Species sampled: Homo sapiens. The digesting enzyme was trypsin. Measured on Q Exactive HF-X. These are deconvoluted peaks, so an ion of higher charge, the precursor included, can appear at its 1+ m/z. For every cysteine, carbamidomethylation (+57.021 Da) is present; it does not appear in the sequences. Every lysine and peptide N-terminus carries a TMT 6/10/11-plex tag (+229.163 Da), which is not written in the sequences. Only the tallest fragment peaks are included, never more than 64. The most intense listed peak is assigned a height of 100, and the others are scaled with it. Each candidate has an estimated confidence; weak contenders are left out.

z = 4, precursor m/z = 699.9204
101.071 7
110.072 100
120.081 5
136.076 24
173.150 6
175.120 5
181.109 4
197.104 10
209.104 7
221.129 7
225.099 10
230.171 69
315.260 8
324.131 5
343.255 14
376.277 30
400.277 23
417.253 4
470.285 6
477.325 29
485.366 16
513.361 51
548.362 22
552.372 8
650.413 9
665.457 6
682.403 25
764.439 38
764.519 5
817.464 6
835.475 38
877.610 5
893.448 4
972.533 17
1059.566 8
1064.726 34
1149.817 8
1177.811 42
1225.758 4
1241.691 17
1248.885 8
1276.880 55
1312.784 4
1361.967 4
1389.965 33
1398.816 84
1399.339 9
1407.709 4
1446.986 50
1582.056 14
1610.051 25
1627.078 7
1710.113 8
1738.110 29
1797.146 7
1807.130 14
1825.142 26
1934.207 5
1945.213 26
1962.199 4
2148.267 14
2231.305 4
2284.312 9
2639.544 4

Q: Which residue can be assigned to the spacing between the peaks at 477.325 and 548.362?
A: Observed 71.037, residue mass 71.037, matched to alanine (A).

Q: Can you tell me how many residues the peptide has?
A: The peptide is 20 residues long.

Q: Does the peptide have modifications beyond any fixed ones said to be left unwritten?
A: Nope.

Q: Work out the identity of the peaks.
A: 101.071 (immonium Q) | 110.072 (immonium H) | 136.076 (immonium Y) | 181.109 (internal HA-CO) | 197.104 (internal SH-CO) | 209.104 (internal HA) | 225.099 (internal SH) | 230.171 (cleaved tag) | 315.260 (a1) | 324.131 (internal HAD) | 343.255 (b1) | 376.277 (y1) | 400.277 (b2) | 477.325 (y2) | 485.366 (a3) | 513.361 (b3) | 548.362 (y3) | 552.372 (internal PPK) | 665.457 (internal LPPK) | 764.439 (y5) | 817.464 (y6-H2O) | 835.475 (y6) | 877.610 (internal PPKIVI) | 972.533 (y7) | 1059.566 (y8) | 1064.726 (b6) | 1149.817 (a7) | 1177.811 (b7) | 1248.885 (a8) | 1276.880 (b8) | 1361.967 (a9) | 1389.965 (b9) | 1407.709 (y11) | 1446.986 (b10) | 1582.056 (a11) | 1610.051 (b11) | 1710.113 (a12) | 1738.110 (b12) | 1797.146 (a13) | 1807.130 (b13-H2O) | 1825.142 (b13) | 1934.207 (a14) | 1962.199 (b14) | 2148.267 (b16) | 2231.305 (b17-H2O) | 2284.312 (y17)

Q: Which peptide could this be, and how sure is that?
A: LGLPPKIVIGYQSHADTATK
Probability: 99%

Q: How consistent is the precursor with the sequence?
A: Expected m/z 699.9202; deviation +0.3 ppm.